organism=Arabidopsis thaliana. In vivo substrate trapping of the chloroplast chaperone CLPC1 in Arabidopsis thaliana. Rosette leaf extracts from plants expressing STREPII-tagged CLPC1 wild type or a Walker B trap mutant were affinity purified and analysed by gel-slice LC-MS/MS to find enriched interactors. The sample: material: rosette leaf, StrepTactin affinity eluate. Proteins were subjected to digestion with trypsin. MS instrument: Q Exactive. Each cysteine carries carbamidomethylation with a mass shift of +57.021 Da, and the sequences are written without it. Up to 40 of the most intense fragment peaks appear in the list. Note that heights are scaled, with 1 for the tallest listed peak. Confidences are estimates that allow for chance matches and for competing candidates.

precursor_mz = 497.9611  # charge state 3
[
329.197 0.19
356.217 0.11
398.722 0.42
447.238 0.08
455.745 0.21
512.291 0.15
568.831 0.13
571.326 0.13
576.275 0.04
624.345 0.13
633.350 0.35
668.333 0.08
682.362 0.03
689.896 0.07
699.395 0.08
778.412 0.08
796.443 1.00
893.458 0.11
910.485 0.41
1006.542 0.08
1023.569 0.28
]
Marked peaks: y3 329.197 | y5 571.326 | y6 699.395 | y7 796.443 | y7^2 398.722 | y8 910.485 | y8^2 455.745 | y9 1023.569 | y9^2 512.291 | y10^2 568.831 | y11^2 633.350 | y12^2 689.896 | b3 356.217 | y6-NH3 682.362 | y8-NH3 893.458 | y8-NH3^2 447.238 | y9-NH3 1006.542 | y11-H2O^2 624.345
Peptide: LIEILNPQNKPGR [very high]
Mass error: +3.1 ppm; Bond coverage: 9 of 12